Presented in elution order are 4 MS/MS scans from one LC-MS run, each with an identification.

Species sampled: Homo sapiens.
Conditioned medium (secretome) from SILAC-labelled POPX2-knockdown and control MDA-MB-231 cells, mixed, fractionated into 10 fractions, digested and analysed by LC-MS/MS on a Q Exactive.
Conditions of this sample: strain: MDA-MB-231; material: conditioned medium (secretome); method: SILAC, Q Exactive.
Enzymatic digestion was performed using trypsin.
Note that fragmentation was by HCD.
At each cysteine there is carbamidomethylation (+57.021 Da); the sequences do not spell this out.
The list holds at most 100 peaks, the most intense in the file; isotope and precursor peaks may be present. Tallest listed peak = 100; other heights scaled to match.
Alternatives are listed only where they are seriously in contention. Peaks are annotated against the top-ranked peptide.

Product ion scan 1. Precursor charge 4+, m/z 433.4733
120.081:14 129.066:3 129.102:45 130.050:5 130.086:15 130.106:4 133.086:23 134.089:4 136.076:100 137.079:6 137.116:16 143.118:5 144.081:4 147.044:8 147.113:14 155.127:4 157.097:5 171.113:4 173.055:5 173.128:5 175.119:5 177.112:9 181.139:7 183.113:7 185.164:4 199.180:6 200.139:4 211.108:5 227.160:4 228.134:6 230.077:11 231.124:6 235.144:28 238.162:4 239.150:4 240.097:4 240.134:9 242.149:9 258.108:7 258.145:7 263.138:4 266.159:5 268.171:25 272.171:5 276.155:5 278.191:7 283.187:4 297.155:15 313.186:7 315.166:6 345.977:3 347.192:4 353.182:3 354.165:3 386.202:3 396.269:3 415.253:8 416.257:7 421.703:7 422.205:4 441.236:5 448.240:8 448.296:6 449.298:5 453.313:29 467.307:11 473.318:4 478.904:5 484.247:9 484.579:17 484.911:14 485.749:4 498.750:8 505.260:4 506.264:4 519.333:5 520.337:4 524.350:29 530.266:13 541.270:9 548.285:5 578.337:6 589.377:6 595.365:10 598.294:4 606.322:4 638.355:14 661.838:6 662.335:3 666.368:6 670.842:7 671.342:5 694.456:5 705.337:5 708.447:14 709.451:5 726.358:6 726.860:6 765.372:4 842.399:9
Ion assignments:
y1 +K 147.113
y2 +E 276.155
y3 +A 347.192
y4 +T 448.240
y6 +QE 705.337
y7 +H 842.399
y7(2+) 421.703
y8(2+) +K 485.749
y10(2+) +LQ 606.322
y11(2+) +E 670.842
b2 +YV 263.138
y1-H2O 129.102
y1-NH3 130.086
y2-H2O 258.145
y9-NH3(2+) 541.270
y11-H2O(2+) 661.838
y12-NH3(2+) 726.358
b8-NH3(2+) 505.260
a2 235.144
immonium Y 136.076
y1-H2O+i 130.106
immonium Y+i 137.079
y7(2+)+i 422.205
y11-H2O(2+)+i 662.335
y11(2+)+i 671.342
y12-NH3(2+)+i 726.860
Peptide: YVQELQKHQETAEK
Posterior probability: 99%

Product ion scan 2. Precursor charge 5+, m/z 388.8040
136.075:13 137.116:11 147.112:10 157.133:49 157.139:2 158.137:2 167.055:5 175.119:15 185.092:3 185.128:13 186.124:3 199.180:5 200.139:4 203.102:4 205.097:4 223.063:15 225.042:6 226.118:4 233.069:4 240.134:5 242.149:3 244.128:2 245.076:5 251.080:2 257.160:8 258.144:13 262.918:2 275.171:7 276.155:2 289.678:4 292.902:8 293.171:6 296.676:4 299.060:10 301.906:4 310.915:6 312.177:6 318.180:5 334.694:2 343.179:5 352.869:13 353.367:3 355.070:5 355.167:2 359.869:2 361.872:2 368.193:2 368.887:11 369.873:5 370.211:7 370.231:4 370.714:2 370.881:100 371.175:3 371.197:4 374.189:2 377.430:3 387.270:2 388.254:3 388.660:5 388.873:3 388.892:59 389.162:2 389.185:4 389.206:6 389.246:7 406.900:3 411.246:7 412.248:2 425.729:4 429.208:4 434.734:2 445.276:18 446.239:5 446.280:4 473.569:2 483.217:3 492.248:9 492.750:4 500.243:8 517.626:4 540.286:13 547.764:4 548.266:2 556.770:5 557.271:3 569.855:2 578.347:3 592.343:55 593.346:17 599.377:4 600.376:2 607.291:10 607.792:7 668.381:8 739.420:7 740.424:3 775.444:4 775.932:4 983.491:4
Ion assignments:
y1 +R 175.119
y2 +H 312.177
y3 +V 411.246
y4 +E 540.286
y5 +K 668.381
y5(2+) 334.694
y6 +A 739.420
y6(2+) 370.211
y7(2+) +E 434.734
y8 +D 983.491
y8(2+) 492.248
y9(2+) +E 556.770
y10(2+) +T 607.291
b2 +LA 185.128
b3 +G 242.149
y7-H2O(2+) 425.729
y9-H2O(2+) 547.764
a2 157.133
int(AGK) 257.160
int(GKEN) 429.208
a2+i 158.137
y6(2+)+i 370.714
y3+i 412.248
y8(2+)+i 492.750
y9-H2O(2+)+i 548.266
y9(2+)+i 557.271
y10(2+)+i 607.792
y6+i 740.424
Peptide: LAGKENITEDEAKEVHR via the M+1 peak
Posterior probability: 90%

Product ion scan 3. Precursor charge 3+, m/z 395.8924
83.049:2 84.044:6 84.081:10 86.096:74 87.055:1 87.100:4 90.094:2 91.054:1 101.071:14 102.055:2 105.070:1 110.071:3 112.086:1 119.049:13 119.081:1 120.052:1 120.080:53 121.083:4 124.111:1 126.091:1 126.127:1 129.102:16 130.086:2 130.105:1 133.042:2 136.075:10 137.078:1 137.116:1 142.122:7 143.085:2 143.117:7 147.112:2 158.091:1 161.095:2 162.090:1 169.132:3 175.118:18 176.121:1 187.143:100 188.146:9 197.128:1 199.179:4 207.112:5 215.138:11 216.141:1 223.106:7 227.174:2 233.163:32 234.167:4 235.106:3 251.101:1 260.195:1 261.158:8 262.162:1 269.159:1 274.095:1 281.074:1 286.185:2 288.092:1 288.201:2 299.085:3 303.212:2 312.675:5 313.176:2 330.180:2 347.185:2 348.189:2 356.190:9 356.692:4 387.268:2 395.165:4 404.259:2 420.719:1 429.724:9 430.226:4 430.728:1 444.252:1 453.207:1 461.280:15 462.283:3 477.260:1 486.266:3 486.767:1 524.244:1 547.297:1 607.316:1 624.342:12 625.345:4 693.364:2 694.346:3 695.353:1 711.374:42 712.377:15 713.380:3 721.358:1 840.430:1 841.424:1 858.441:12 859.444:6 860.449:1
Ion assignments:
y1 +R 175.118
y2 +K 303.212
y3 +T 404.259
y4 +G 461.280
y5 +Y 624.342
y5(2+) 312.675
y6 +S 711.374
y6(2+) 356.190
y7 +F 858.441
y7(2+) 429.724
y8(2+) +L 486.266
b2 +TI 215.138
y1-NH3 158.091
y2-NH3 286.185
y4-NH3 444.252
y5-NH3 607.316
y6-H2O 693.364
y6-NH3 694.346
y6-H2O(2+) 347.185
y7-H2O 840.430
y7-H2O(2+) 420.719
y8-H2O(2+) 477.260
b2-H2O 197.128
a2 187.143
int(IL-CO) 199.179
int(FS-CO) 207.112
int(SY-CO) 223.106
int(IL) 227.174
int(LF-CO) 233.163
int(FS) 235.106
int(SY) 251.101
int(LF) 261.158
int(LFS-H2O) 330.180
int(LFS) 348.189
immonium K-NH3 84.081
immonium L/I 86.096
immonium R-NH3 112.086
immonium F 120.080
immonium Y 136.075
immonium L/I+i 87.100
immonium F+i 121.083
immonium Y+i 137.078
y1+i 176.121
a2+i 188.146
b2+i 216.141
int(LF-CO)+i 234.167
int(LF)+i 262.162
y5(2+)+i 313.176
y6(2+)+i 356.692
y7(2+)+i 430.226
y7(2+)+2i 430.728
y4+i 462.283
y8(2+)+i 486.767
y5+i 625.345
y6-NH3+i 695.353
y6+i 712.377
y6+2i 713.380
y7+i 859.444
y7+2i 860.449
Peptide: TILFSYGTKR
Posterior probability: 99%

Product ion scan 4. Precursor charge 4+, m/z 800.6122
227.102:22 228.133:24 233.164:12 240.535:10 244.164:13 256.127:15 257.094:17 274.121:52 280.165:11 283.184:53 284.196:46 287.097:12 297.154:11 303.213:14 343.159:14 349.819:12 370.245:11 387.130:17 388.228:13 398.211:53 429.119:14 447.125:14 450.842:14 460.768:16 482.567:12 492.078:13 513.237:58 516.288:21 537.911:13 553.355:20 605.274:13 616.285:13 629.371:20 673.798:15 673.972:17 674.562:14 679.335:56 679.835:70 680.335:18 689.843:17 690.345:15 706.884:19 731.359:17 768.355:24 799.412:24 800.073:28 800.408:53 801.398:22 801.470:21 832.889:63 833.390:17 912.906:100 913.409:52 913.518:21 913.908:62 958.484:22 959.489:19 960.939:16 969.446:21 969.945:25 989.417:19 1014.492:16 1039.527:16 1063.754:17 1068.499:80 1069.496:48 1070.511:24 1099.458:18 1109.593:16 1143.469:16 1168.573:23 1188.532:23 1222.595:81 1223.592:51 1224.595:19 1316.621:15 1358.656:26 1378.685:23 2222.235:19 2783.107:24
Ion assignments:
y2 +RK 303.213
y4 +HL 553.355
y8 958.484
y10 +TY 1222.595
y12 +GV 1378.685
y12(2+) 689.843
y15(2+) +GND 832.889
y16(2+) +C 912.906
y17(2+) +L 969.446
b2 +IC 274.121
b10 1099.458
y17-NH3(2+) 960.939
int(PAS) 256.127
int(GND) 287.097
int(PASS) 343.159
int(CPE) 387.130
int(CGND) 447.125
y12(2+)+i 690.345
y15(2+)+i 833.390
y16(2+)+i 913.409
y16(2+)+2i 913.908
y8+i 959.489
y17(2+)+i 969.945
y10+i 1223.592
y10+2i 1224.595
Peptide: ICPEPASSEQYLCGNDGVTYSSACHLRK
Posterior probability: 90%